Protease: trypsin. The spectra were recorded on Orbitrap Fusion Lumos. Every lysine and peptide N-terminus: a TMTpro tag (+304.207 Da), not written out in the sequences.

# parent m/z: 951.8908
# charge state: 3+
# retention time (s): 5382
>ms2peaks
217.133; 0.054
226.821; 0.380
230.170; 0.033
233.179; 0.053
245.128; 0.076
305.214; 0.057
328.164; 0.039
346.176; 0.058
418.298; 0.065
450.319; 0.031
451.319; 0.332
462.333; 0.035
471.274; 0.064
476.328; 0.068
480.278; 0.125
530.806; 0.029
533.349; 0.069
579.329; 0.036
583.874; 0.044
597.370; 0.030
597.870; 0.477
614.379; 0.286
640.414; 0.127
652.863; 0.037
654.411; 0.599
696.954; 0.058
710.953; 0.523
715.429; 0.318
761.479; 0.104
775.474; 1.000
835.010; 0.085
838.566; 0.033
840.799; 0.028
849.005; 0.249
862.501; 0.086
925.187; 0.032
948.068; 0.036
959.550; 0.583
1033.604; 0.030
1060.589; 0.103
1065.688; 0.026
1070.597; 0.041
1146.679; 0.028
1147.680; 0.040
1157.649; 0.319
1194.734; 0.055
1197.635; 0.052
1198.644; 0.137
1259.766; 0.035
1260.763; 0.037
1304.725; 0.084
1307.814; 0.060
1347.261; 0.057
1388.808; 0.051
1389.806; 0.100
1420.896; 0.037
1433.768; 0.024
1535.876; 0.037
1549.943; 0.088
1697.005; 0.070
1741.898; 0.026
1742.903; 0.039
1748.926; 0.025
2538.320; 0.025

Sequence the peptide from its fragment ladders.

Precursor neutral mass is 2852.651 Da (m/z 951.8908, charge state 3+).

y ladder from the C-terminus, baseline water + proton = 19.018:
y1 451.319: +432.301 = K(+304.21)
y2 614.379: +163.060 = Y
y3 715.429: +101.050 = T
y4 862.501: +147.072 = F
y5 959.550: +97.049 = P
y6 1060.589: +101.039 = T
y7 1157.649: +97.060 = P
y8 1304.725: +147.076 = F
y9 1433.768: +129.043 = E
Last y ion to whole peptide (MH+): 1419.89 = an unread stretch

Reading from the N-terminal end, the b series starts at a proton (1.007):
b2 838.566: +837.559 = possibly K(+304.21) + T, after taking off the terminal +304.21
b4 1065.688: +227.122 = possibly A + R, or L/I + N, or Q + V
b5 1194.734: +129.046 = E
b6 1307.814: +113.080 = L/I
b7 1420.896: +113.082 = L/I
b8 1549.943: +129.047 = E
b9 1697.005: +147.062 = F

Partial sequence: [837.559 Da][227.122 Da]ELLEFPTPFTYK. L stands for leucine or isoleucine, which have the same mass.

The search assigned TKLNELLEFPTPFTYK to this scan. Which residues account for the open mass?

The gap of 837.559 is [+304.2071]-TK[+304.2071], calculated 837.557.
The gap of 227.122 is LN, calculated 227.127.
The peptide's calculated mass is 2852.651 Da.

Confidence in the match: firm, 99%
What each peak is: 217.13 [internal-FP-CO] | 245.13 [internal-FP] | 305.21 [intact tag] | 328.16 [internal-FPT-H2O] | 346.18 [internal-FPT] | 451.32 [y1+] | 471.27 [y5-H2O++] | 476.33 [b3++] | 480.28 [y5++] | 530.81 [y6++] | 533.35 [b4++] | 579.33 [y7++] | 597.87 [b5++] | 614.38 [y2+] | 652.86 [y8++] | 654.41 [b6++] | 710.95 [b7++] | 715.43 [y3+] | 775.47 [b8++] | 838.57 [b2+] | 849.01 [b9++] | 862.50 [y4+] | 959.55 [y5+] | 1060.59 [y6+] | 1065.69 [b4+] | 1157.65 [y7+] | 1194.73 [b5+] | 1304.73 [y8+] | 1307.81 [b6+] | 1420.90 [b7+] | 1433.77 [y9+] | 1549.94 [b8+] | 1697.01 [b9+]